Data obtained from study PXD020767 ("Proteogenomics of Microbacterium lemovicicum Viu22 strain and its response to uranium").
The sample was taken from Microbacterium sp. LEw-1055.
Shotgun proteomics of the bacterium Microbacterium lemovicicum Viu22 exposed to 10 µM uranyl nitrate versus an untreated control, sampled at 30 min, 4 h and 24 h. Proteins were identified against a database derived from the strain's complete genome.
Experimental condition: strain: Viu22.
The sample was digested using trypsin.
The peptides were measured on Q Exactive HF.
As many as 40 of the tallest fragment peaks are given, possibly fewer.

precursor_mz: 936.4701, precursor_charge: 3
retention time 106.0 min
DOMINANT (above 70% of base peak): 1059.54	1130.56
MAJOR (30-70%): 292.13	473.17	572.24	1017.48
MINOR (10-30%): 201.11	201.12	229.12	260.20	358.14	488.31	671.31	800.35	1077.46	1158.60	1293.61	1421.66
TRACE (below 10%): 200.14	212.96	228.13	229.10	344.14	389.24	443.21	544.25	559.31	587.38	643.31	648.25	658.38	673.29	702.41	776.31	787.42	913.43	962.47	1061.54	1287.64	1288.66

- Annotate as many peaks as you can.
  y9 (1059.54), b10 (1130.56), YQ internal (292.13), PMED internal (473.17), b9 (1017.48), PMEDV internal (572.24), EV internal (229.12), PME internal (358.14), b11 (1293.61), y2 (260.20), EV-CO internal (201.12), y4 (488.31), PMEDVV internal (671.31), y10 (1158.60), b12 (1421.66), y3 (389.24), b7 (787.42), y6 (702.41), y5 (587.38), b5 (559.31), y11 (1287.64), QV internal (228.13), QV-CO internal (200.14), VED internal (344.14), y8 (962.47), b6 (658.38), b8-NH3 2+ (443.21)

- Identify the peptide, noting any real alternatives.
  - KSTLEVEDDIYQVEVPMEDVVEIK - firm, 99%

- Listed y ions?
  y2, y3, y4, y5, y6, y8, y9, y10 and y11.

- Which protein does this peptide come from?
  Transcription termination/antitermination protein NusG (nusG, A0A2T7WZ30, Microbacterium testaceum), residues 205 to 228.